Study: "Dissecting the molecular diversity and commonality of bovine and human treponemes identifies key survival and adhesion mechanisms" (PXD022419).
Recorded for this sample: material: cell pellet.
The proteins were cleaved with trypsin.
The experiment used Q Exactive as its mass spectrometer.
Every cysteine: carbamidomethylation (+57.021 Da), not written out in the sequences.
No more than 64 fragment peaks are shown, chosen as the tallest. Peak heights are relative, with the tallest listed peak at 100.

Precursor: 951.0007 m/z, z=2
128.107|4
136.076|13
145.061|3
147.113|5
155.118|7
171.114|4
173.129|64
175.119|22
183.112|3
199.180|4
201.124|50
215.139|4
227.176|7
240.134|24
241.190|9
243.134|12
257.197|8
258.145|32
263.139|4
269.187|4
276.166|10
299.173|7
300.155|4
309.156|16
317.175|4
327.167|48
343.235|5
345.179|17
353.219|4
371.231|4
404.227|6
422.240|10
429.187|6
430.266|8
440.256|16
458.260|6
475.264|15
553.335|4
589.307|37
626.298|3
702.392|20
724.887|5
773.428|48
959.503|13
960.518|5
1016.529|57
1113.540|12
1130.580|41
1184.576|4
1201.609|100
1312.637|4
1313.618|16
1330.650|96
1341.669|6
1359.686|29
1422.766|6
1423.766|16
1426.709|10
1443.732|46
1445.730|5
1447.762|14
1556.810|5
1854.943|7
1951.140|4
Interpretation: SIGSILEANGWAINAQTR
Confidence: confident, 99%
Modifications: none; Formula: C82H133N25O27; Calculated monoisotopic mass: 1899.9803 Da; Precursor mass error: +3.5 ppm; Cleavages seen: 16 of 17; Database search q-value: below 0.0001; Order not shown by the fragments: S1-I2
Explained peaks: internal GS at 145.061 | internal IG at 171.114 | a2 at 173.129 | y1 at 175.119 | b2-H2O at 183.112 | internal IL-CO at 199.180 | b2 at 201.124 | internal LE-CO at 215.139 | internal IL at 227.176 | b3-H2O at 240.134 | internal LE at 243.134 | b3 at 258.145 | y2 at 276.166 | internal AIN at 299.173 | b4-H2O at 327.167 | b4 at 345.179 | internal IGSI at 371.231 | y3 at 404.227 | internal ANGW at 429.187 | a5 at 430.266 | b5-H2O at 440.256 | b5 at 458.260 | y4 at 475.264 | b6-H2O at 553.335 | y5 at 589.307 | y6 at 702.392 | y7 at 773.428 | y8 at 959.503 | y9 at 1016.529 | y10-NH3 at 1113.540 | y10 at 1130.580 | y11-NH3 at 1184.576 | y11 at 1201.609 | y12-H2O at 1312.637 | y12-NH3 at 1313.618 | y12 at 1330.650 | y13 at 1443.732 | y14 at 1556.810